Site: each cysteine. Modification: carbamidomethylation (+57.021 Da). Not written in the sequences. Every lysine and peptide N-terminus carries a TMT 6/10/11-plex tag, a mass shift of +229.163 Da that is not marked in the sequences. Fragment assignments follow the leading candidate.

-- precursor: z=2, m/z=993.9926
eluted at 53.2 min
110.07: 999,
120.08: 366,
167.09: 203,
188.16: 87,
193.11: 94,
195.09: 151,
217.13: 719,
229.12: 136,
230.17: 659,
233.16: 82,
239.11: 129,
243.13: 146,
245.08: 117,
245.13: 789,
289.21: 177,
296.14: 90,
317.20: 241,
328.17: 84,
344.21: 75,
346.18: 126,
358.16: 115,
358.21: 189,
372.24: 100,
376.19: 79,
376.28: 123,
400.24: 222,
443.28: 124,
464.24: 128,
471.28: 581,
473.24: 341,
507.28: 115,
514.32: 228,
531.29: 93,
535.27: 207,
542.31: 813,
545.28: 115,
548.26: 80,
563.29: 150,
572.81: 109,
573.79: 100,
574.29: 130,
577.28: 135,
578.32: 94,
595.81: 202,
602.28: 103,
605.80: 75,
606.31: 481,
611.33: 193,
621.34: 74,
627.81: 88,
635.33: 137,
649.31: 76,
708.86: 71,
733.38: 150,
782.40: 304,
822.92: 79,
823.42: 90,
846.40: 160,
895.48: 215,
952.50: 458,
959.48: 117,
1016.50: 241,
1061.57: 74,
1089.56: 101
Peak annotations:
| m/z | ion |
|---|---|
| 110.07 | immonium H |
| 120.08 | immonium F |
| 230.17 | intact tag |
| 243.13 | y2-H2O |
| 289.21 | a1 |
| 296.14 | internal GHT |
| 317.20 | b1 |
| 328.17 | internal TPF-H2O |
| 346.18 | internal TPF |
| 358.16 | y3-H2O |
| 358.21 | internal PFL |
| 376.19 | internal FLD |
| 400.24 | b2-CH4SO |
| 464.24 | b2 |
| 471.28 | b3-CH4SO |
| 473.24 | internal PFLD |
| 507.28 | a3 |
| 535.27 | b3 |
| 542.31 | b4-CH4SO |
| 577.28 | b10++ |
| 602.28 | internal PFLDE |
| 606.31 | b4 |
| 611.33 | b5-CH4SO |
| 627.81 | b11++ |
| 733.38 | y6 |
| 782.40 | b7-CH4SO |
| 846.40 | b7 |
| 895.48 | b8-CH4SO |
| 952.50 | b9-CH4SO |
| 959.48 | b8 |
| 1016.50 | b9 |
| 1089.56 | b10-CH4SO |
Best match: SM[+15.9949]AAS[-18.0106]GNLGHTPFLDEL
Reliability: 85%
PTMs: oxidation on M2 and dehydration on S5 | Formula: C84[13C]4H136N21[15N]O28S | Monoisotopic mass: 1985.9720 Da | Precursor mass error: -0.7 ppm | Intensity explained: 63% | Bonds covered: 9 of 16 | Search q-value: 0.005 | Protein: Cytochrome b-c1 complex subunit 2, mitochondrial (Uqcrc2, Q9DB77) | Residues: 437-453 | Organism: Mus musculus | Residues whose order the peaks leave open: S5-N7, P12-L17

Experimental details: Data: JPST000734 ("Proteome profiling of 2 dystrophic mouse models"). The sample comes from Mus musculus. Sample details: strain: C57BL/6 background; material: tibialis anterior muscle; health: mixed: healthy and Duchenne muscular dystrophy models; multiplexed genotypes: wild type, mdx, mdx52 (3 mice each); fraction: IEF fraction 52. Digestion protease: trypsin. The instrument was Q Exactive, and the fragmentation method was HCD.